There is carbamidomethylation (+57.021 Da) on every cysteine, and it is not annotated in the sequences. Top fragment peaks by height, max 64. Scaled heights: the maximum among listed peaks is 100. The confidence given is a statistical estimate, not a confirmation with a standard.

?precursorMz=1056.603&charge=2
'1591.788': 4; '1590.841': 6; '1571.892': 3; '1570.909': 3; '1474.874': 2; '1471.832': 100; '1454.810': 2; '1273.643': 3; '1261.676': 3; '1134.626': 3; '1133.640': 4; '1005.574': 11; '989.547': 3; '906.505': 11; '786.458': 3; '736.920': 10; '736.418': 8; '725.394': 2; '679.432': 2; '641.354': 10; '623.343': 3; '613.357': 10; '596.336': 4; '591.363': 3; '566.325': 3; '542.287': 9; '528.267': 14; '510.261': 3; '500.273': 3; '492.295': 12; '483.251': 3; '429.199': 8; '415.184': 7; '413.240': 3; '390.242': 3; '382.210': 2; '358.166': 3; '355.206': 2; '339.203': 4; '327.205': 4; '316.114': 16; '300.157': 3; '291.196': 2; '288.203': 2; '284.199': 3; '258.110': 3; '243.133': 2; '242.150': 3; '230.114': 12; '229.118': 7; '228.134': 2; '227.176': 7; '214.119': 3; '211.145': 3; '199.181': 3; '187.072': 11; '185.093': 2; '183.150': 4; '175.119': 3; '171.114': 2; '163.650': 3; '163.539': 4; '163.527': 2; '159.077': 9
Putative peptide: LLGEEVPLQQVSDIVGFLR 0.90
PTMs: none
Calculated mass: 2111.1627 Da
Source protein: Protein farnesyltransferase subunit beta (NEMVEDRAFT_v1g161979, A7RRP9)
Residues: 93-111
Protein's organism: Nematostella vectensis
Precursor neutral mass: 2111.191 Da
What each peak is:
m/z 1471.83: y13
m/z 316.11: int GEE
m/z 492.30: y4
m/z 187.07: int GE
m/z 906.51: y8
m/z 1005.57: y9
m/z 613.36: a6
m/z 736.92: y13^2+i
m/z 641.35: b6
m/z 542.29: b5
m/z 159.08: int GE-CO
m/z 429.20: int LGEE
m/z 736.42: y13^2
m/z 415.18: int GEEV
m/z 227.18: b2
m/z 229.12: int EV
m/z 183.15: int PL-CO
m/z 339.20: int PLQ
m/z 1133.64: y10
m/z 199.18: a2
m/z 1570.91: y14
m/z 300.16: int LGE
m/z 211.15: int PL
m/z 1261.68: y11
m/z 175.12: y1
m/z 284.20: b3
m/z 623.34: b6-H2O
m/z 242.15: int LQ
m/z 413.24: b4
m/z 591.36: y5
m/z 1454.81: y13-NH3
m/z 288.20: y2
m/z 228.13: int QV
m/z 171.11: int LG

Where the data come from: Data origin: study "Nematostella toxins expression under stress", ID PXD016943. The specimen is from Nematostella vectensis. Sample details: material: whole polyps (3 females pooled); strain: North Carolina population; treatment: control (20 °C, normal conditions). The protein sample was treated with trypsin for digestion. The fragmentation method was HCD, and the measurements were made on Q Exactive.